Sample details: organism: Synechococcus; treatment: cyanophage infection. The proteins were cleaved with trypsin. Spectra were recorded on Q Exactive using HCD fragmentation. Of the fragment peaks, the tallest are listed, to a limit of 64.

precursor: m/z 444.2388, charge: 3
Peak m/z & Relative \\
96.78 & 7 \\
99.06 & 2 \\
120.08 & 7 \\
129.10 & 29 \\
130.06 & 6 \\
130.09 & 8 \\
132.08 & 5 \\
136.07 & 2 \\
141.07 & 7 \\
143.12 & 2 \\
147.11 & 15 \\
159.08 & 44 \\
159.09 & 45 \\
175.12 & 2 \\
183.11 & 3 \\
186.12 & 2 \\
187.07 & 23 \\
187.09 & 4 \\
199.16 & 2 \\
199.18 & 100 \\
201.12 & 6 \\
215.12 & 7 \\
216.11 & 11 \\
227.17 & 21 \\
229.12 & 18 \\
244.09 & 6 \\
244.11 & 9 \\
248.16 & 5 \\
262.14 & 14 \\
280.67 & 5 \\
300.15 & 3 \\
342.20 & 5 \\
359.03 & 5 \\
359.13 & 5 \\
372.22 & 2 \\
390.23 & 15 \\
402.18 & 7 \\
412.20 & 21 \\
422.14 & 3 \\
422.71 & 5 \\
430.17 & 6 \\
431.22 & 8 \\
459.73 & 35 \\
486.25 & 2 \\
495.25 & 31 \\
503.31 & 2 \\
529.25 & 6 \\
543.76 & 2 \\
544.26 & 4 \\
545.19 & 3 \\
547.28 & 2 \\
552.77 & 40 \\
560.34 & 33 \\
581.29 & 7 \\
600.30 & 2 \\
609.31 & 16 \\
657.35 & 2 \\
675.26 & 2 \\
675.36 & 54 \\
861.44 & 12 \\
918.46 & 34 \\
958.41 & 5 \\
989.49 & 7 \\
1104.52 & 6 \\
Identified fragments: [(147.11, "y1 +K"), (262.14, "y2 +D"), (390.23, "y3 +K"), (503.31, "y4 +L"), (560.34, "y5 +G"), (280.67, "y5 2+"), (675.36, "y6 +D"), (861.44, "y7 +W"), (431.22, "y7 2+"), (918.46, "y8 +G"), (459.73, "y8 2+"), (495.25, "y9 2+ +A"), (1104.52, "y10 +D"), (552.77, "y10 2+"), (609.31, "y11 2+ +L"), (227.17, "b2 +LL"), (342.20, "b3 +D"), (129.10, "y1-H2O"), (130.09, "y1-NH3"), (372.22, "y3-H2O"), (657.35, "y6-H2O"), (422.71, "y7-NH3 2+"), (486.25, "y9-H2O 2+"), (543.76, "y10-H2O 2+"), (199.18, "a2"), (159.08, "int DA-CO"), (187.07, "int DA"), (201.12, "int LD-CO"), (216.11, "int GW-CO"), (229.12, "int LD"), (244.09, "int DAG"), (244.11, "int GW"), (300.15, "int LDA"), (359.13, "int GWD"), (430.17, "int DAGW"), (159.09, "immonium W")]
Best match: LLDAGWDGLKDK
Estimated confidence: 0.99
Calculated monoisotopic mass: 1329.6929 Da
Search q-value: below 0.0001
Observed mass: 1329.695 Da
Residues the ladder does not order: none